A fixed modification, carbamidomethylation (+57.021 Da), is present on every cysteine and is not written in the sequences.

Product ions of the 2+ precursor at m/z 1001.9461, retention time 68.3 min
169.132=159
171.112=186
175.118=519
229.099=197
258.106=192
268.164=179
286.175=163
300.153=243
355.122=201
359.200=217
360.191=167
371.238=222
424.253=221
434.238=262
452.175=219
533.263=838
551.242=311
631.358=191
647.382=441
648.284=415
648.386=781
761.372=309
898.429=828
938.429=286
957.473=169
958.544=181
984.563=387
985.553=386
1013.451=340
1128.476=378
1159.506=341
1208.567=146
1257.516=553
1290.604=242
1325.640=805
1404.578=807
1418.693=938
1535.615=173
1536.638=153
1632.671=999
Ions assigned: 175.118 y1, 359.200 y3, 533.263 y5, 648.284 y6, 761.372 y7, 898.429 y8, 1013.451 y9, 1128.476 y10, 1257.516 y11, 1404.578 y12, 1535.615 y13, 1632.671 y14, 171.112 b2, 300.153 b3, 229.099 PM internal, 258.106 GEA internal
Matches:
1. LGEAPMFEDDHLDSSPSR | secure, 99%
Molecular formula: C84H127N23O32S
Calculated monoisotopic mass: 2001.8738 Da
Mass error: +1.9 ppm
Cleavages seen: 14 of 17
Source protein: Uncharacterized protein (g.31471, A0A1B6F3T3)
Order not shown by the fragments: L1-G2, P16-S17

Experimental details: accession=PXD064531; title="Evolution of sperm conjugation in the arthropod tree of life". Sample details: organism: Cuerna striata; material: spermatostyles (pooled from several males); extract: SDS-PAGE gel slice, in-gel tryptic digest; fraction: gel slice 2. Proteins were digested with trypsin. Note that the instrument was Orbitrap Fusion Lumos.